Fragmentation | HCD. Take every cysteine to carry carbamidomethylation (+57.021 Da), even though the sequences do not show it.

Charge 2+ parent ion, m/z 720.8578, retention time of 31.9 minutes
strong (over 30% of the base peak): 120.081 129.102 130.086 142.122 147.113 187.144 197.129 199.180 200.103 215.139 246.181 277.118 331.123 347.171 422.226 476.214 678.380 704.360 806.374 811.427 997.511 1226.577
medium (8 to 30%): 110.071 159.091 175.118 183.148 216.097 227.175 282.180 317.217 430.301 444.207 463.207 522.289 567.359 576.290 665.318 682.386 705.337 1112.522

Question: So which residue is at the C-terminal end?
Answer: Lysine (K).

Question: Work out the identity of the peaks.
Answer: Imm-H 110.071, y(1)-H2O+ 129.102, y(1)-NH3+ 130.086, y(1)+ 147.113, Imm-W 159.091, a(2)+ 187.144, b(2)-H2O+ 197.129, b(2)+ 215.139, TN internal 216.097, y(2)+ 246.181, y(3)+ 317.217, TNN(deam) internal 331.123, y(4)+ 430.301, b(4)+ 444.207, y(5)+ 567.359, y(6)+ 682.386, y(7)+ 811.427, y(8)+ 997.511, y(9)+ 1112.522, y(10)+ 1226.577

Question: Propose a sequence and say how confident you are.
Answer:
  LTNN(deam)WEDHLAVK - 95%

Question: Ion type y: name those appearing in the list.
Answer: y1, y2, y3, y4, y5, y6, y7, y8, y9 and y10.

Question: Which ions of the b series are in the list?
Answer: b2 and b4.